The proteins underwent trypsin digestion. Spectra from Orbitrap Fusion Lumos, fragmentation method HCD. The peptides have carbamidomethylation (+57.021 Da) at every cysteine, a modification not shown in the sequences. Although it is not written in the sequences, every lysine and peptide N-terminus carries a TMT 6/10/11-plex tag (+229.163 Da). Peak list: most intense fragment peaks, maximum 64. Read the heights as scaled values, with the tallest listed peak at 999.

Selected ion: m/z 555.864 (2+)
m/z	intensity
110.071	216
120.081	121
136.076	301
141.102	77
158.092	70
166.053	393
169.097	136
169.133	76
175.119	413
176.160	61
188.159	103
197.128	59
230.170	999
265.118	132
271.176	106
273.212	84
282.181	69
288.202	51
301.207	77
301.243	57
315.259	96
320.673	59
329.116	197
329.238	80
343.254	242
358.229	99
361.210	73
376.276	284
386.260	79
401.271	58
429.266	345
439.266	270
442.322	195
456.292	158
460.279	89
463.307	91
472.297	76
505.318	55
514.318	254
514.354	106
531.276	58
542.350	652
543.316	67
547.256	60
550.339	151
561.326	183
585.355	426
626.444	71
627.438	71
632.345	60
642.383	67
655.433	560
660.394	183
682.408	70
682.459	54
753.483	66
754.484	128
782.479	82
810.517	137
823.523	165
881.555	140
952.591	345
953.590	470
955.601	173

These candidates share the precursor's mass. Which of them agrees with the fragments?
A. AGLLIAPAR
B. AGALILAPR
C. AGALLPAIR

Selected: C, AGALLPAIR.

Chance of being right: 0.99
Assigned peaks:
* 158.092 = y1-NH3
* 175.119 = y1
* 230.170 = tag ion
* 271.176 = y2-NH3
* 273.212 = a1
* 282.181 = internal LPA
* 288.202 = y2
* 301.207 = b1
* 358.229 = b2
* 401.271 = a3
* 429.266 = b3
* 439.266 = y4-NH3
* 456.292 = y4
* 514.354 = a4
* 542.350 = b4
* 627.438 = a5
* 655.433 = b5
* 682.459 = y6
* 810.517 = y8
* 823.523 = b7